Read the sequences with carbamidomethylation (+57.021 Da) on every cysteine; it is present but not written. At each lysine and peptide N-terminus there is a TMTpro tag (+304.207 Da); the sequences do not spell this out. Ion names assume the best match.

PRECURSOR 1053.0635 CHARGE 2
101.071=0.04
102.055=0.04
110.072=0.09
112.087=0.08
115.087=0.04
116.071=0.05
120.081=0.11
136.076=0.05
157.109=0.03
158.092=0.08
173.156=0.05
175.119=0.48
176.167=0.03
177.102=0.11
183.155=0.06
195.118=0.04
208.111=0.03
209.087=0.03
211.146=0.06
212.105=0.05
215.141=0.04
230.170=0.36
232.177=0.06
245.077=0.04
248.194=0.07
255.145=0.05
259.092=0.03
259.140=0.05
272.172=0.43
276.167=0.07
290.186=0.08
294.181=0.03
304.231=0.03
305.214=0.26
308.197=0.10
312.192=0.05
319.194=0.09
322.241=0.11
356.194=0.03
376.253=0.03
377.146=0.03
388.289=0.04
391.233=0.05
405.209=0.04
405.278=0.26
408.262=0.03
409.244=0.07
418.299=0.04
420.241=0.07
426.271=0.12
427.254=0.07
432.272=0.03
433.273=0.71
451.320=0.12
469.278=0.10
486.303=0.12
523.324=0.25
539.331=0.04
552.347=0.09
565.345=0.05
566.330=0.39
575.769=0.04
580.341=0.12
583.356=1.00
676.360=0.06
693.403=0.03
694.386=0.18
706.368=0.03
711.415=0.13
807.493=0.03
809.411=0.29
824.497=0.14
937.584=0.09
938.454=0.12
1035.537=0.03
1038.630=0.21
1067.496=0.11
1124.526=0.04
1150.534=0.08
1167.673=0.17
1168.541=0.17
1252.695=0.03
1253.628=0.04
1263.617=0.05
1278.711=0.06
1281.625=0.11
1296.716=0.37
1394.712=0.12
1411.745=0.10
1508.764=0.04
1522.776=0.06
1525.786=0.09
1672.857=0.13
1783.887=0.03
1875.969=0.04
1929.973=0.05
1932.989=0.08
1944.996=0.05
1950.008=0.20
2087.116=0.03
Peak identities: {"y1 +R": 175.119, "y2 +T": 276.167, "y4 +PL": 486.303, "y5 +P": 583.356, "y6 +Q": 711.415, "y7 +L": 824.497, "y8 +L": 937.584, "y9 +T": 1038.630, "y10 +E": 1167.673, "y11 +E": 1296.716, "y12 +D": 1411.745, "y12 2+": 706.368, "y13 +N": 1525.786, "y14 +F": 1672.857, "b1 +Q": 433.273, "b2 +F": 580.341, "b3 +N": 694.386, "b4 +D": 809.411, "b5 +E": 938.454, "b6 +E": 1067.496, "b7 +T": 1168.541, "b8 +L": 1281.625, "b9 +L": 1394.712, "b10 +Q": 1522.776, "y1-H2O": 157.109, "y1-NH3": 158.092, "y2-NH3": 259.140, "y4-NH3": 469.278, "y5-H2O": 565.345, "y5-NH3": 566.330, "y6-H2O": 693.403, "y11-H2O": 1278.711, "y13-NH3": 1508.764, "b7-H2O": 1150.534, "b8-H2O": 1263.617, "a1": 405.278, "a2": 552.347, "a8": 1253.628, "TL internal": 215.141, "DE internal": 245.077, "EE internal": 259.092, "PLT-H2O internal": 294.181, "PPL internal": 308.197, "PLT internal": 312.192, "FND internal": 377.146, "PPLT internal": 409.244, "imm(Q)": 101.071, "imm(E)": 102.055, "imm(R-NH3)": 112.087, "imm(F)": 120.081, "whole tag": 305.214}
Candidates, best first: {"QFNDEETLLQPPLTR": "very high"}
Formula: C87[13C]7H150N22[15N]2O30
Precursor error: -0.0 ppm
Intensity explained: 67%
Bonds covered: 13 of 14
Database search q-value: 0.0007
Source protein: Syntaxin-17 (STX17, P56962)
Location: 119-133
Precursor neutral mass: 2104.112 Da
Residues the ladder does not order: P12-L13

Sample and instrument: The sample was prepared from Homo sapiens. The sample: strain: HepaRG. The peptides result from digestion with trypsin.